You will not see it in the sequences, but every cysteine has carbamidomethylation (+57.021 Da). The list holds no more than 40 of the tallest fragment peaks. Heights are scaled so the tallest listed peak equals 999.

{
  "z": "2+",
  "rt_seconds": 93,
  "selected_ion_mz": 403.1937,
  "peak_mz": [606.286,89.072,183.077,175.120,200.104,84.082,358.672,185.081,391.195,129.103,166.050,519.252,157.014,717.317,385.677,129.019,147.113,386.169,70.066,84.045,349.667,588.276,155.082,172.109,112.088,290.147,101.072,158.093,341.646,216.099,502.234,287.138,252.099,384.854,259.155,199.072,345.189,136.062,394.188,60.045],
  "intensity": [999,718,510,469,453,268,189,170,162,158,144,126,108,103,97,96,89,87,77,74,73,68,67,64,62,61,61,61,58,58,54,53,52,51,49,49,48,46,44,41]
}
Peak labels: 175.120 is y1+, 290.147 is y2+, 391.195 is y3+, 519.252 is y4+, 606.286 is y5+, 200.104 is b2+, 287.138 is b3+, 158.093 is y1-NH3+, 588.276 is y5-H2O+, 717.317 is y6-NH3+, 358.672 is y6-H2O++, 183.077 is b2-NH3+, 172.109 is a2+, 394.188 is p-H2O++, 216.099 is int. QS, 60.045 is imm. S, 84.045 is imm. Q-NH3, 101.072 is imm. Q, 112.088 is imm. R-NH3
Proposed peptide: AQSQTDR
Probability: 99%
Chemical formula: C30H52N12O14
Mass error: +0.3 ppm
Intensity explained: 59%
Protein match: HLA class I histocompatibility antigen, A alpha chain (HLA-A, P04439)
Organism: Homo sapiens
Residues the ladder does not order: A1-Q2

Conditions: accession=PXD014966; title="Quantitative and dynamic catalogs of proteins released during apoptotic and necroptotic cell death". The sample is from Homo sapiens. Conditions of this sample: time: 7 h; method: label-free. The enzyme used for digestion was trypsin. Dissociation method: HCD.